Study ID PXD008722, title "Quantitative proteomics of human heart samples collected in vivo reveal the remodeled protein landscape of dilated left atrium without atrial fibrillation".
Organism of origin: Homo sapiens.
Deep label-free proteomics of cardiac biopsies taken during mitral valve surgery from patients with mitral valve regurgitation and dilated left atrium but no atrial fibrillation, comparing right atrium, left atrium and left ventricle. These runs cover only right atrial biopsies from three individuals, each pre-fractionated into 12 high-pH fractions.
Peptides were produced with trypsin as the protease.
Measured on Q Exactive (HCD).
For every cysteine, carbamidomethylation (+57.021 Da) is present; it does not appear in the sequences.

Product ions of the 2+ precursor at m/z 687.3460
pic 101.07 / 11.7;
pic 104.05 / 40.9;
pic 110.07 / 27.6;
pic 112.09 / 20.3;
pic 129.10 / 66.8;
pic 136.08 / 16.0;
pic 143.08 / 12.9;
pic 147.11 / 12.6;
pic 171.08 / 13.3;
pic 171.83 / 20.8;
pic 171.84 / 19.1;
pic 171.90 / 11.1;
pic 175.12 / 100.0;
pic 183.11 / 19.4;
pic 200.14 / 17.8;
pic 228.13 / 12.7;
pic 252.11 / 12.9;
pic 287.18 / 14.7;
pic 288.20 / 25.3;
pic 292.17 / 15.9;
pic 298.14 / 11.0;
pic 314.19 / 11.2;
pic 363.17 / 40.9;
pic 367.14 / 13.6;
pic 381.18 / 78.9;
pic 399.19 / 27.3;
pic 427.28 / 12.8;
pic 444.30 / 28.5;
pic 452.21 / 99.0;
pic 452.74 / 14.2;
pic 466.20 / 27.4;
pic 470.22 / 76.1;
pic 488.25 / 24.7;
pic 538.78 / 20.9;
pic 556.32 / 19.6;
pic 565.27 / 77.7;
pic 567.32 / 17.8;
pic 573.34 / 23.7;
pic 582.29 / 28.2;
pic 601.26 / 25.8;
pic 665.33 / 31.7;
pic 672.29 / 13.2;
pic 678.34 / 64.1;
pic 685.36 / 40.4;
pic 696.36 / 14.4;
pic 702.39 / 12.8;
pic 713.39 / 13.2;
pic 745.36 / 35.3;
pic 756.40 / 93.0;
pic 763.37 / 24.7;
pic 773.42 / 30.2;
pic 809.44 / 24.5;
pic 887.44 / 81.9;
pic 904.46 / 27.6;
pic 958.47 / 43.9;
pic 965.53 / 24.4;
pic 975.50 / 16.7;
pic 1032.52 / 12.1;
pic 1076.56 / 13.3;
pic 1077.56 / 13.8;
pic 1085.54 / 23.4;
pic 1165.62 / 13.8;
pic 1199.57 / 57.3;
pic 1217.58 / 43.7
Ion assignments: y1 175.12, y3 444.30, y4 573.34, y5 702.39, y6 773.42, y7 904.46, y7++ 452.74, y8 975.50, y8++ 488.25, y9 1076.56, y9++ 538.78, y10++ 582.29, b3 298.14, b4 399.19, b5 470.22, b6 601.26, b11 1199.57, y2-NH3 314.19, y3-NH3 427.28, y4-NH3 556.32, y5-NH3 685.36, y6-NH3 756.40, y7-NH3 887.44, y8-NH3 958.47, b4-H2O 381.18, b5-H2O 452.21, a2 183.11, p-H2O++ 678.34, Q immonium 101.07, M immonium 104.05, R-NH3 immonium 112.09, y9 iso1 1077.56
Sequence: (-17.03)-QVSTAMAEEIRR (confidence 99%)
PTMs: cyclisation to pyroglutamate on the N-terminus | Molecular formula: C56H96N18O20S | Matched intensity: 61% | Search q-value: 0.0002 | Protein's organism: Homo sapiens